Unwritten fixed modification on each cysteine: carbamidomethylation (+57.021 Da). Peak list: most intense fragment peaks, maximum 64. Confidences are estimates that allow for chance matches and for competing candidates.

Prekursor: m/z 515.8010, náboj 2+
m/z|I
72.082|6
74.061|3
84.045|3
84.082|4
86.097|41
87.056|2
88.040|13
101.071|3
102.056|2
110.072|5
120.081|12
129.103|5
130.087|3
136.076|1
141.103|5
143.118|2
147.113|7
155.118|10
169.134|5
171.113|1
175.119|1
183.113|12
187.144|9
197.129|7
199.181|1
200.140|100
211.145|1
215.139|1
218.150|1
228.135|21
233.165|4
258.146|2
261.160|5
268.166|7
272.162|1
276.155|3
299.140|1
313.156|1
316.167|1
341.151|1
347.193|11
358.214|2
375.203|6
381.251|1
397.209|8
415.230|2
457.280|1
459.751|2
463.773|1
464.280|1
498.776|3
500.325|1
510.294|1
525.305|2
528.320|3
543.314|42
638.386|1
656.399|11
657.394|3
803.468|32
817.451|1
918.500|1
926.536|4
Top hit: NIFLPVAEK
Assignment confidence: 99%
PTMs: none; Elemental formula: C49H79N11O13; Bond coverage: 6 of 8; Source protein: Uncharacterized protein (GPY51_16315, A0A6L9JUR3); Residues: 92-100; Measured neutral mass: 1029.587 Da; Residues the ladder does not order: N1-I2, P5-V6
Fragment annotation: 72.08 immonium V, 84.05 immonium E-H2O, 84.08 immonium K-NH3, 86.10 immonium L/I, 87.06 a1, 102.06 immonium E, 120.08 immonium F, 129.10 y1-H2O, 130.09 y1-NH3, 143.12 internal VA-CO, 147.11 y1, 169.13 internal PV-CO, 171.11 internal VA, 197.13 internal PV, 200.14 a2, 211.15 internal LP, 228.14 b2, 233.17 internal IF-CO, 258.15 y2-H2O, 261.16 internal IF, 268.17 internal PVA, 272.16 y5(2+), 276.16 y2, 347.19 y3, 358.21 internal FLP, 375.20 b3, 381.25 internal LPVA, 397.21 internal PVAE, 457.28 internal FLPV, 525.31 y5-H2O, 543.31 y5, 638.39 y6-H2O, 656.40 y6, 657.39 y6 isotope, 803.47 y7

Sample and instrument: Organism: Photorhabdus laumondii. Enzymatic digestion was performed using trypsin. Which instrument? Q Exactive.